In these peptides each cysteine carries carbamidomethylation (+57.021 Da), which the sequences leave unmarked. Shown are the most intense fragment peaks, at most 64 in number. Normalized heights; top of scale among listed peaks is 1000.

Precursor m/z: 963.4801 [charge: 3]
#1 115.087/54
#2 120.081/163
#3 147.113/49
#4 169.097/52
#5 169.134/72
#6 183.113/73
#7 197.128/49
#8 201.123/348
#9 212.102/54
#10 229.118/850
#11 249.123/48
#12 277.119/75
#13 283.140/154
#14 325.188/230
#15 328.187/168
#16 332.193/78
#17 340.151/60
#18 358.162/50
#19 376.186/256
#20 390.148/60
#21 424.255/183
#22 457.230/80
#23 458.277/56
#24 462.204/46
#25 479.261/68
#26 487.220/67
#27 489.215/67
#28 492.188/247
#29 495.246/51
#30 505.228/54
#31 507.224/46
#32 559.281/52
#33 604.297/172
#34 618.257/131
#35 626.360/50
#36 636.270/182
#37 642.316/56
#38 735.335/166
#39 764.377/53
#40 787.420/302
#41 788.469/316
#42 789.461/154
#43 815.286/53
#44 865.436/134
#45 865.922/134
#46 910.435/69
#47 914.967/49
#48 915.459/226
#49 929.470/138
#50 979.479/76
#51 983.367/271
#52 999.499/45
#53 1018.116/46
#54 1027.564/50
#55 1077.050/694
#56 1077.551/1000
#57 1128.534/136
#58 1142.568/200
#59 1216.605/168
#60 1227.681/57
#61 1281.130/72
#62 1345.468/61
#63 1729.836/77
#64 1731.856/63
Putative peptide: VEVEFMPVQVPNDEEKNDPVLFANK at M+1
Posterior probability: 0.90
Other possibilities: none found
Formula: C129H199N31O42S | Matched intensity: 57% | Backbone bonds with an ion: 11 of 24 | Taxon: Homo sapiens | Measured neutral mass: 2887.418 Da (M+1 peak) | Stretches of unproven order: V1-E2, P7-Q9, P11-D18, P19-L21, A23-N24
Marked peaks: immonium F = 120.081 | y1 = 147.113 | a2 = 201.123 | b2 = 229.118 | int PVQ = 325.188 | b3 = 328.187 | y3 = 332.193 | int EVE-H2O = 340.151 | int EVE = 358.162 | int VEF = 376.186 | int PVQV = 424.255 | b4 = 457.230 | y4 = 479.261 | int EVEF = 505.228 | int VEFM = 507.224 | b5 = 604.297 | b6 = 735.335 | y7 = 788.469 | y16++ = 914.967 | y19++ = 1077.050 | y19++ isotope = 1077.551 | y20++ = 1142.568 | y15 = 1729.836

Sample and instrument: The biological material was derived from Homo sapiens. Proteins were subjected to digestion with trypsin. The fragmentation method was HCD.